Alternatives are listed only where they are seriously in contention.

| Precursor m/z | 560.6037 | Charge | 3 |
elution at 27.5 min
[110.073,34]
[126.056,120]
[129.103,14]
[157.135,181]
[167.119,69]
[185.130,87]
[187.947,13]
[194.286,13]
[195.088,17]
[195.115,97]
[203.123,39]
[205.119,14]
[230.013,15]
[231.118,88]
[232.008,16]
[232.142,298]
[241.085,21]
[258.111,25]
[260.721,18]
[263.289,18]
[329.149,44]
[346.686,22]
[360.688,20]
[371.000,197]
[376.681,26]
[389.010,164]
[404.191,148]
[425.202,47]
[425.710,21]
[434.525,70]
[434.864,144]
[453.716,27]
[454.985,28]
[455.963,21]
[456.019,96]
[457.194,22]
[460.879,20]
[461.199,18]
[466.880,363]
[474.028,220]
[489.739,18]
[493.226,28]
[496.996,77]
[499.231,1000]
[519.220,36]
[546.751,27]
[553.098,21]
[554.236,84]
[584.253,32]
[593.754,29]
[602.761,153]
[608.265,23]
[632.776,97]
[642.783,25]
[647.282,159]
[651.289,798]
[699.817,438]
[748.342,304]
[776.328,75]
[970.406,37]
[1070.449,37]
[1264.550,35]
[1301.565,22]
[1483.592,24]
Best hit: ALPPPPHGHEGADGDGR (confident)
Modified residues: none | Elemental formula: C71H106N24O24 | Cleavages seen: 12 of 16 | Source protein: Pre-B-cell leukemia transcription factor 3 (PBX3, P40426) | Residues: 26-42 | Protein's organism: Homo sapiens | Precursor neutral mass: 1678.789 Da | Order taken from the database: A1-L2, G11-A12, G14-D15, G16-R17
Ion assignments: immonium H at 110.073 | a2 at 157.135 | b2-H2O at 167.119 | b2 at 185.130 | int HG at 195.088 | int PP at 195.115 | y2 at 232.142 | int EGA at 258.111 | y4 at 404.191 | y9 2+ at 457.194 | y14 3+ at 466.880 | y15 3+ at 499.231 | y5 at 519.220 | y11 2+ at 554.236 | y12-H2O 2+ at 593.754 | y12 2+ at 602.761 | y13-NH3 2+ at 642.783 | y7 at 647.282 | y13 2+ at 651.289 | y14 2+ at 699.817 | y15 2+ at 748.342 | y8 at 776.328 | y10 at 970.406 | y13 at 1301.565

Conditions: This one is from Homo sapiens. Fragmentation method: HCD.